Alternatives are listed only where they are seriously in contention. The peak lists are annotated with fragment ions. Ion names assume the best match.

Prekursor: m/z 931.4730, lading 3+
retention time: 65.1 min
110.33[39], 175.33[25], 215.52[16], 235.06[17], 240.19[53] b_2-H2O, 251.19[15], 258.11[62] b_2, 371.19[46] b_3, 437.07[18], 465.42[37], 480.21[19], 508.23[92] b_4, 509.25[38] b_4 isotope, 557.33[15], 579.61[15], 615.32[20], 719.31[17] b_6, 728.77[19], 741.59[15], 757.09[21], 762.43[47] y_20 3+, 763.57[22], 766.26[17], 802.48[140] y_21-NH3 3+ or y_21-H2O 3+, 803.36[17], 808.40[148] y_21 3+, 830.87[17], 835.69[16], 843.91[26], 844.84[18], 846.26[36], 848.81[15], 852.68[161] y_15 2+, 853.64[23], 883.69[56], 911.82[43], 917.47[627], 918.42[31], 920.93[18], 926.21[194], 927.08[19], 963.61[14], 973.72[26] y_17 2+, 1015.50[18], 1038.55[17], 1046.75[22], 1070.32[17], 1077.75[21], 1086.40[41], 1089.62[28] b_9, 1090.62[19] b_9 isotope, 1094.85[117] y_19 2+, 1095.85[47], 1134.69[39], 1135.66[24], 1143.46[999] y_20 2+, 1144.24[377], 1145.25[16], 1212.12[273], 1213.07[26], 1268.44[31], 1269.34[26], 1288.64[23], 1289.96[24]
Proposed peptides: {"[Carbamyl]-TLIHPNQLEPANTSFAPTEEEVRR": 0.85}
Molecular formula: C120H190N36O41
Theoretical neutral mass: 2791.3889 Da
Precursor mass error: +3.0 ppm
Bond coverage: 7 of 23
Source protein: CoA ester lyase (BK022_19255, A0A1S1P2F1)
Position in protein: 222-245
Neutral mass: 2791.397 Da
Residues whose order the peaks leave open: T1-L2, L8-E9, P10-R24

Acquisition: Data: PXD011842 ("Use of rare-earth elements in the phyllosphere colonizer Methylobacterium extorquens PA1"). Source species: Methylorubrum extorquens PA1. Digest: trypsin. Instrument: Orbitrap Fusion (fragmentation by HCD). Expect fragment mass errors of up to 0.5 m/z.